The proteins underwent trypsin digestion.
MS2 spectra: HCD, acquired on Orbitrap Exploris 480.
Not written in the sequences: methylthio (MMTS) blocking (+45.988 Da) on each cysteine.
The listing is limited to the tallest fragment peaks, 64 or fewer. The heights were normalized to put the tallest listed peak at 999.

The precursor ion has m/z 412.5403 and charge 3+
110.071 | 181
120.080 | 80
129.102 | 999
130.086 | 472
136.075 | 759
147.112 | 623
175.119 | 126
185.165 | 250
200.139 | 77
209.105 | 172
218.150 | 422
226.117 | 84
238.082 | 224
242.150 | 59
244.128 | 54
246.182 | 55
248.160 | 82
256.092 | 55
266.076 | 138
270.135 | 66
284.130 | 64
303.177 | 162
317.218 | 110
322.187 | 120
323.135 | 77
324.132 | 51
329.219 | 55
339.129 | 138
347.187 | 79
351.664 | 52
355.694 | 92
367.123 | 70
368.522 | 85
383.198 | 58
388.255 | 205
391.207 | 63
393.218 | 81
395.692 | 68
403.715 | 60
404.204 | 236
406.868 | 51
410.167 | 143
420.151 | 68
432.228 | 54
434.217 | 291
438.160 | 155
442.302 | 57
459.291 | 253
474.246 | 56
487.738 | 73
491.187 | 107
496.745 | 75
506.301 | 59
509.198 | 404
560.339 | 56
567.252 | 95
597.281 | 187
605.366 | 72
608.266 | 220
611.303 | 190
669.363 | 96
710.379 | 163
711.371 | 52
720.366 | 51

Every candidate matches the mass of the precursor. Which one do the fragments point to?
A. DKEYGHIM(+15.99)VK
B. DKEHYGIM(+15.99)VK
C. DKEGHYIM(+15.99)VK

C. Tally of matched b and y ions: 8 for A, 7 for B and 11 for C.

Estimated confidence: 99%
Annotation:
- 110.071: immonium H
- 129.102: y1-H2O
- 130.086: y1-NH3
- 136.075: immonium Y
- 147.112: y1
- 226.117: b2-H2O
- 244.128: b2
- 246.182: y2
- 284.130: b5++
- 324.132: int. EGH
- 329.219: y3-CH4SO
- 391.207: prec-CH4SO+++
- 393.218: y3
- 403.715: y6++
- 406.868: prec-NH3+++
- 432.228: y7++
- 442.302: y4-CH4SO
- 487.738: y8-H2O++
- 496.745: y8++
- 506.301: y4
- 567.252: b5
- 605.366: y5-CH4SO
- 669.363: y5